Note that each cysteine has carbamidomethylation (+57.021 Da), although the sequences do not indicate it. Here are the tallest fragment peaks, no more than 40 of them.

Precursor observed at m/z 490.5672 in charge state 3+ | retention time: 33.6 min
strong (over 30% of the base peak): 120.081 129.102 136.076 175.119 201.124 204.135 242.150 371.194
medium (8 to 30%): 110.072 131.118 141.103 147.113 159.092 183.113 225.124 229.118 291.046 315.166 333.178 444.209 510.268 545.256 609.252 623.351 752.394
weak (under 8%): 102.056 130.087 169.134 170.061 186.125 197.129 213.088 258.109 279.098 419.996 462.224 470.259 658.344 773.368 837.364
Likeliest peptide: LQEVYDLM(ox)EEGK, 99%
Precursor mass error: +2.9 ppm; Neutral mass: 1468.680 Da; Residues the ladder does not order: L1-Q2, D6-L7
Peak annotations: 102.056 -> immonium E, 129.102 -> y1-18, 130.087 -> y1-17, 136.076 -> immonium Y, 147.113 -> y1, 186.125 -> y2-18, 201.124 -> internal EV-28, 204.135 -> y2, 225.124 -> b2-17, 229.118 -> internal EV, 242.150 -> b2, 258.109 -> internal QE, 279.098 -> internal YD, 315.166 -> y3-18, 333.178 -> y3, 371.194 -> b3, 444.209 -> y4-18, 462.224 -> y4, 470.259 -> b4, 545.256 -> y5-64, 609.252 -> y5, 658.344 -> y6-64, 773.368 -> y7-64, 837.364 -> y7

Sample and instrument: The sample under study is from Sordaria macrospora. Peptides were generated by digestion with trypsin. Instrument: Q Exactive HF, HCD.